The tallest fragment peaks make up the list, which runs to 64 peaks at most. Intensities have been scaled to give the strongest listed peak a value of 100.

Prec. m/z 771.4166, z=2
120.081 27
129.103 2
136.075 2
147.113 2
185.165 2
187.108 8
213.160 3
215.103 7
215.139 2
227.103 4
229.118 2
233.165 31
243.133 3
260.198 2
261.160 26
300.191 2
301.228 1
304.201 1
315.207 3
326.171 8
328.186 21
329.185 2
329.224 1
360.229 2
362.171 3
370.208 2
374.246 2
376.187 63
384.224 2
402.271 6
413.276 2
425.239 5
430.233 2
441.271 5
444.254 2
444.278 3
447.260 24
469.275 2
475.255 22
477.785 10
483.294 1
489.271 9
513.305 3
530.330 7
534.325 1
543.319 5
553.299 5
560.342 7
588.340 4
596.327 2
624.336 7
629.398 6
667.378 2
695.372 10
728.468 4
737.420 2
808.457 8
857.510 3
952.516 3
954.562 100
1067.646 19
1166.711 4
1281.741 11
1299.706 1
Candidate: LESFIFDVFPLSK
Assignment confidence: 0.90
Modifications: none
Elemental formula: C76H112N14O20
Monoisotopic mass: 1540.8177 Da
Precursor error: +0.6 ppm
Matched intensity: 8%
Backbone bonds with an ion: 4 of 12
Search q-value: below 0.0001
From protein: UDP-N-acetylglucosamine diphosphorylase (Esi_0132_0035, D8LEL4)
Position in protein: 434-446
Neutral mass: 1540.819 Da
Order not fixed by the main ion series: L1-E2, S3-I5, F6-F9, P10-S12
Fragment ions:
147.113,y1 +K
444.278,y4 +PLS
952.516,y8
1299.706,y11 +SFI
243.133,b2 +LE
129.103,y1-H2O
329.224,y3-H2O
215.139,a2
120.081,immonium F
Another precursor seems to contribute: FLDVLPEVVQAALK (2+, m/z 771.45): y2 260.198, b2 261.160, b3 376.187, y4 402.271, b4 475.255, y5 530.330, b5 588.340, y6 629.398, y7 728.468, y8 857.510, y9 954.562, y10 1067.646, y11 1166.711, y12 1281.741

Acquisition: The sample originates from Ectocarpus siliculosus. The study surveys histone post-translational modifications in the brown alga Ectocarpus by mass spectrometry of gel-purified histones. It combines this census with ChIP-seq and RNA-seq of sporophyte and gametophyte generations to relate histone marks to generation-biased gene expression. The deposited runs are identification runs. Sample conditions: strain: Ec32; material: histones from isolated nuclei; extract: acid-extracted histones, SDS-PAGE gel band, protease digest. Proteins were subjected to digestion with trypsin. Spectra were acquired by HCD fragmentation; the instrument was Q Exactive HF-X.